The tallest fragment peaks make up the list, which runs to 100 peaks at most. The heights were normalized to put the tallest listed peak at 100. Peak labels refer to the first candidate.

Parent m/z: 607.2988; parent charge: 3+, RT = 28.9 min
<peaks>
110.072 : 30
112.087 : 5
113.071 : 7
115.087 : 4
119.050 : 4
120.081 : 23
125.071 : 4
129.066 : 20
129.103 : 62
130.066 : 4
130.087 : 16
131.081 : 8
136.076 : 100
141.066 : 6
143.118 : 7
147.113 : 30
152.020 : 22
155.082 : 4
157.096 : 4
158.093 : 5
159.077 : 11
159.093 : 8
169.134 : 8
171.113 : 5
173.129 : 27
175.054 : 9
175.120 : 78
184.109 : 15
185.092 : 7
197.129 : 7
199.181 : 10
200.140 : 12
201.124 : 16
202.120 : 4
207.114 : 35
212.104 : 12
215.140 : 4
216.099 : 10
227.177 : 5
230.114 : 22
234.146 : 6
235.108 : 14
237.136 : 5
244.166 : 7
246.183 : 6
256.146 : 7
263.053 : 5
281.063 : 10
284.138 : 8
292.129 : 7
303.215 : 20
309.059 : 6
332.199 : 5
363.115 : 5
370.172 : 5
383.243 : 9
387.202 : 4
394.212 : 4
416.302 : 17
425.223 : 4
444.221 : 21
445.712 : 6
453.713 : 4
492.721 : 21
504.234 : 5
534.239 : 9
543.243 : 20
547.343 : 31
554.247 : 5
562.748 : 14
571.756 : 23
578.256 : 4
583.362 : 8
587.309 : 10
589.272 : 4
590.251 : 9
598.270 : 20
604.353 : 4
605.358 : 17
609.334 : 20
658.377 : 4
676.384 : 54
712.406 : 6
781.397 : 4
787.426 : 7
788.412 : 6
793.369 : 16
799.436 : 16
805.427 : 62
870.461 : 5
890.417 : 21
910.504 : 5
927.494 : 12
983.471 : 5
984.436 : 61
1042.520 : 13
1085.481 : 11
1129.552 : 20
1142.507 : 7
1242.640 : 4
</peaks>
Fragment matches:
m/z 110.07: imm. H
m/z 129.10: y1-H2O
m/z 130.09: y1-NH3
m/z 136.08: imm. Y
m/z 147.11: y1
m/z 207.11: a2
m/z 216.10: internal GAS
m/z 235.11: b2
m/z 246.18: y2
m/z 292.13: b3
m/z 383.24: y3
m/z 583.36: y5
m/z 712.41: y6
m/z 799.44: y7
m/z 870.46: y8
m/z 927.49: y9
Peptide call: YAGASNLSEGASESLHVK
Estimated confidence: secure
Chemical formula: C77H122N22O29 | Explained intensity: 26% | Backbone bonds with an ion: 10 of 17 | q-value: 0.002 | Observed mass: 1818.875 Da | Residues whose order the peaks leave open: Y1-A2, A4-E9, S14-L15

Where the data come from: The protease here was trypsin. Fragment ions were generated by HCD.